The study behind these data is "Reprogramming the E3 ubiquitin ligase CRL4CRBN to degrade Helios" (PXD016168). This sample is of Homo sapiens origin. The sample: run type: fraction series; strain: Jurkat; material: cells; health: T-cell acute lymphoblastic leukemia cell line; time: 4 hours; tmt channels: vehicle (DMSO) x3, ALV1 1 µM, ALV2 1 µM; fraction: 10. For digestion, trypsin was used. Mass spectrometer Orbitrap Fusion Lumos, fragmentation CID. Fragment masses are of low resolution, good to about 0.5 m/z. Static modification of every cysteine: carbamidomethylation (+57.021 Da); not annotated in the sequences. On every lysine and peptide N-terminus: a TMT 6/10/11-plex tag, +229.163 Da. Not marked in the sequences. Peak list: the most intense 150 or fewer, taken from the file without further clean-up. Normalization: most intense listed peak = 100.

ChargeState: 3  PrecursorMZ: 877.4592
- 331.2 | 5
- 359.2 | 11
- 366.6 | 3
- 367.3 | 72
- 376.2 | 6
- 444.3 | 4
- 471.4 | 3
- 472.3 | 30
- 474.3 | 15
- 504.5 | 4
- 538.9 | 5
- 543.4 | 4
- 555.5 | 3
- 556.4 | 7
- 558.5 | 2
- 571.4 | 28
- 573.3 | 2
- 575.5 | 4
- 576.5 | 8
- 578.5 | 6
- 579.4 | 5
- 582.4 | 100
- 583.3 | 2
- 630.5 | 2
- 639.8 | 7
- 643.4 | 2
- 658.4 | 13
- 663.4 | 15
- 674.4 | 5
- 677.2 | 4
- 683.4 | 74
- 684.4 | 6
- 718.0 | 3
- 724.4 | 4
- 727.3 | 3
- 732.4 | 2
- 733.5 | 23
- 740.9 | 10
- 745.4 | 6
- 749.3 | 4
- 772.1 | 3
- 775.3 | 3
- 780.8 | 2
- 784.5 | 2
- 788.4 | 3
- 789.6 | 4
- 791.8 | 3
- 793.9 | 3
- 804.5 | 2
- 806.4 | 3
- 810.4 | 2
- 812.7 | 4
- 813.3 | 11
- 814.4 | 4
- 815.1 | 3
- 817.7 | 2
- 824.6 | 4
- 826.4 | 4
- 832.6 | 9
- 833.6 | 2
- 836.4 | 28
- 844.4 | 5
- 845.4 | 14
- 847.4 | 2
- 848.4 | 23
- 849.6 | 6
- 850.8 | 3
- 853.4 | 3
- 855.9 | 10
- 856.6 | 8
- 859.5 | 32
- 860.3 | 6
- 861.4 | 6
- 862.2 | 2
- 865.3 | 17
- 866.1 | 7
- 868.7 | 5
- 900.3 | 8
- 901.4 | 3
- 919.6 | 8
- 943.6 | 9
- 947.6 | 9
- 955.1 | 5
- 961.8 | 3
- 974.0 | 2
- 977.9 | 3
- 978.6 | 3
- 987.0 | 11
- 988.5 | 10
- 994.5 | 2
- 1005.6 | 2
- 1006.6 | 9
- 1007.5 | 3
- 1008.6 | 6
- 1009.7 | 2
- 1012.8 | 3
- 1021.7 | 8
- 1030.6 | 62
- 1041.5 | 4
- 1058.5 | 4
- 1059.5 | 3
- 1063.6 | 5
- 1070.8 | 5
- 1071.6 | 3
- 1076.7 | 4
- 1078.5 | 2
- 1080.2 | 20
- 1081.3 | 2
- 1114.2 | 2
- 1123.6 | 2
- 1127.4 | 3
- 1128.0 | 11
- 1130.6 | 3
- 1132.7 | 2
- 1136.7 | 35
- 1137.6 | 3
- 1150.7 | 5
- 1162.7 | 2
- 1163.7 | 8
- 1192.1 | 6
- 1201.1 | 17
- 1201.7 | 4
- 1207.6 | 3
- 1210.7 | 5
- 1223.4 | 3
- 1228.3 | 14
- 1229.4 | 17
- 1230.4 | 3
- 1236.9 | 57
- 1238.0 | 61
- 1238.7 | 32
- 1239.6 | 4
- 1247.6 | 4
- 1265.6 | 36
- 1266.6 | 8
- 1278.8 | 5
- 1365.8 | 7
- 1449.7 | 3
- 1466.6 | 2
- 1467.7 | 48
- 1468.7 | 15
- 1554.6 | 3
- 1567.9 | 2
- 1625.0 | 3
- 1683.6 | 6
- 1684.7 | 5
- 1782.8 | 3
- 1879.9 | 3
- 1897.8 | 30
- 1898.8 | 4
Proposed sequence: ELVSSSSSGSDSDSEVDKK
Estimated confidence: near certain
Monoisotopic mass: 2629.3539 Da
Matched intensity: 55%
From protein: Activated RNA polymerase II transcriptional coactivator p15 (SUB1, P53999)
Precursor neutral mass: 2629.356 Da
Peak identities:
- y6 2+, 582.4
- y8 2+, 683.4
- y2 2+, 367.3
- y16 2+, 1030.6
- b13, 1467.7
- b11, 1265.6
- y18 2+, 1136.7
- b17, 1897.8
- b2, 472.3
- b3, 571.4
- y3, 848.4
- y2, 733.5
- y17 2+, 1080.2
- y4 2+, 474.3
- b13 M+1, 1468.7
- b4, 658.4
- b1, 359.2
- y11 2+, 813.3
- y15 2+, 987.0
- b8-H2O, 988.5
- y9 2+, 740.9
- y14 2+, 943.6
- y4, 947.6
- b6, 832.6
- b8, 1006.6
- b11 M+1, 1266.6
- y12 2+, 856.6
- y6, 1163.7
- b7, 919.6
- y8, 1365.8
- b5, 745.4
- y1, 376.2
- y7, 1278.8
- b9, 1063.6
- a1, 331.2
- a2, 444.3
- b17 M+1, 1898.8
- b11-H2O, 1247.6
- a3, 543.4
- y5, 1076.7
- b16, 1782.8
- b8 M+1, 1007.5
- y11, 1625.0
- b6 M+1, 833.6
- y10, 1567.9